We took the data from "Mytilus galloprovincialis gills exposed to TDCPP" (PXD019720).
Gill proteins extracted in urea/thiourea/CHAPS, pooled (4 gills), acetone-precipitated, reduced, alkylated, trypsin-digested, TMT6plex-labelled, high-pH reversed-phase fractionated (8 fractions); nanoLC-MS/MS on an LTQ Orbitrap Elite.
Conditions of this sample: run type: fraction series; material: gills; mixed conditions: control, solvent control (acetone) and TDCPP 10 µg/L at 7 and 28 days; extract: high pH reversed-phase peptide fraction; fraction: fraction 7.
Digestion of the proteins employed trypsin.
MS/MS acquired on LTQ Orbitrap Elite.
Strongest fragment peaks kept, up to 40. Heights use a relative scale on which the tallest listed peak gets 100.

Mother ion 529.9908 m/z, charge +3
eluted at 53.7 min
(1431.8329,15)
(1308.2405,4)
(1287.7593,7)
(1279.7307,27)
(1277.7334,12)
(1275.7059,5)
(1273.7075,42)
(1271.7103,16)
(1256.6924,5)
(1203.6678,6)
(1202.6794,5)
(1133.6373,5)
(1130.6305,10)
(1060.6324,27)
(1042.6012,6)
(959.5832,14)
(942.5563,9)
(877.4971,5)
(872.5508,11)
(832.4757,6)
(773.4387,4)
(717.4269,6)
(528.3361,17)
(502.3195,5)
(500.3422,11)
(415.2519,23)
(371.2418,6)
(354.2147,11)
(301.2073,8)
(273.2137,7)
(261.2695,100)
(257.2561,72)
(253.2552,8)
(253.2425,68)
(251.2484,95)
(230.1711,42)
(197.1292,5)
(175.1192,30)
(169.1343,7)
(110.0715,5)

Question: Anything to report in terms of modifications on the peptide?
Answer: Yes. On the peptide: a TMT 6/10/11-plex tag on the N-terminus and a TMT 6/10/11-plex tag on K9.

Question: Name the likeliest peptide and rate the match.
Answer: (tmt)-AGGITSGSK(tmt)PVR - 99%

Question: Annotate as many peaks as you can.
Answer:
175.12	y1
230.17	intact tag
273.21	a1
301.21	b1
354.21	y3-NH3
371.24	y3
415.25	b3
500.34	a4
502.32	internal-GSK(tmt)
528.34	b4
773.44	b7
872.55	y6
942.56	y7-NH3
959.58	y7
1060.63	y8
1287.76	y11

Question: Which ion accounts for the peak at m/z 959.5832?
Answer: For m/z 959.5832, the assignment is y7: the last 7 residues (SGSKPVR), charge 1+.

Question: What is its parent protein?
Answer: Integrin alpha 6 (MGAL_10B046847, A0A8B6EP64), residues 323 to 334.

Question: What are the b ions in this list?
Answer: b1, b3, b4 and b7.

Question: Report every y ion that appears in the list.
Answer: y1, y3, y6, y7, y8 and y11.